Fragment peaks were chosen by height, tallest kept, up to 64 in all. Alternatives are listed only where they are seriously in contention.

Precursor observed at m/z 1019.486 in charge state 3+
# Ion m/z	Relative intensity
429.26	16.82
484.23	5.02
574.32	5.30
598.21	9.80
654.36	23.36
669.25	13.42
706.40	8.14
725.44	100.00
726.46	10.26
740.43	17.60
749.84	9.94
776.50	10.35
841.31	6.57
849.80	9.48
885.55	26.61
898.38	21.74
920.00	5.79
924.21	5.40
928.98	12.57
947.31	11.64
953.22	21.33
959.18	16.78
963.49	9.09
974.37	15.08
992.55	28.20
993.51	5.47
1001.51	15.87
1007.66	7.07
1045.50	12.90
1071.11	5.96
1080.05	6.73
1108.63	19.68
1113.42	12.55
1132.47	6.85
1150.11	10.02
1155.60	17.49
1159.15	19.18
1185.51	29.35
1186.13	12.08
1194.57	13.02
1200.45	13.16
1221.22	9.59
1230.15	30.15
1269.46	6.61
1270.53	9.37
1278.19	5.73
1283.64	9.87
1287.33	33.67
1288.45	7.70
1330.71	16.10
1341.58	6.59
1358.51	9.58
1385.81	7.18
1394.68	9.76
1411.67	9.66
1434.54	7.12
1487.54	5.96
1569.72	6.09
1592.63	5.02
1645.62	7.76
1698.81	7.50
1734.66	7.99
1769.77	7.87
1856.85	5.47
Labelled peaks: b(6) (725.44); b(25)²⁺ (1287.33); b(24)²⁺ (1230.15); b(23)-H2O²⁺ (1185.51); b(9) (992.55); b(16)²⁺ (885.55); b(5) (654.36); y(9) (898.38); b(21)²⁺ (1108.63); b(22)²⁺ (1159.15); y(7) (740.43); b(10) (1155.60); b(2) (429.26); b(26)²⁺ (1330.71); y(6) (669.25); y(12) (1200.45); b(23)²⁺ (1194.57); b(17)²⁺ (928.98); y(11) (1113.42); b(14)-H2O²⁺ (776.50); b(6) M+1 (726.46); b(22)-H2O²⁺ (1150.11); b(13)²⁺ (749.84); b(11) (1283.64); y(5) (598.21); b(27)²⁺ or b(12)-NH3 (1394.68); b(12) (1411.67); b(24)-H2O²⁺ (1221.22); y(14) (1358.51); b(15)²⁺ (849.80); y(13)-NH3 (1270.53); b(18)-H2O²⁺ (963.49); b(12)²⁺ (706.40); b(16) (1769.77); y(17) (1645.62); b(15) (1698.81); b(27)-H2O²⁺ (1385.81); b(20)²⁺ (1080.05); y(13)-H2O (1269.46); y(14)-NH3 (1341.58); y(8) (841.31); b(14) (1569.72); y(15) (1487.54); b(20)-H2O²⁺ (1071.11); b(17)-H2O²⁺ (920.00); b(25)-H2O²⁺ (1278.19); b(17) (1856.85); b(9) M+1 (993.51); y(4) (484.23)
Suggested sequence: [TMT6plex]-AQPGAAPGIYQQSAEASSSQGTAANSQSY - 99%
Modifications: a TMT 6/10/11-plex tag on the N-terminus
Chemical formula: C125[13C]4H199N36[15N]O49
Calculated monoisotopic mass: 3055.4322 Da
Matched intensity: 82%
Bond coverage: 20 of 28
From protein: RNA-binding protein 10 (RBM10, P98175)
Location: 499-527
Organism: Homo sapiens
Order not shown by the fragments: A1-Q2, P3-A5, P7-I9, S19-Q20, Q27-Y29

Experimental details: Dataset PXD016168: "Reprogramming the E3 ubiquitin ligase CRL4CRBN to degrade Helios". Source organism: Homo sapiens. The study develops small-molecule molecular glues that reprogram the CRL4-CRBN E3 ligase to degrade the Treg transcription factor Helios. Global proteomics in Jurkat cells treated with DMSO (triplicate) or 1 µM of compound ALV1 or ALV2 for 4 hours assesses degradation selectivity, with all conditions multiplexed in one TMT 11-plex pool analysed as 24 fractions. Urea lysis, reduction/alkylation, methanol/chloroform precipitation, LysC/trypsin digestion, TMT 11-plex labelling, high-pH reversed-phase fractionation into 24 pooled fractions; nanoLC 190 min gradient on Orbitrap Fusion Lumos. The sample: run type: fraction series; strain: Jurkat; material: cells; health: T-cell acute lymphoblastic leukemia cell line; time: 4 hours; tmt channels: vehicle (DMSO) x3, ALV1 1 µM, ALV2 1 µM; fraction: 5. Protease: trypsin. Spectra from Orbitrap Fusion Lumos, fragmentation method CID. Low-resolution MS/MS; allow 0.5 m/z on fragment masses.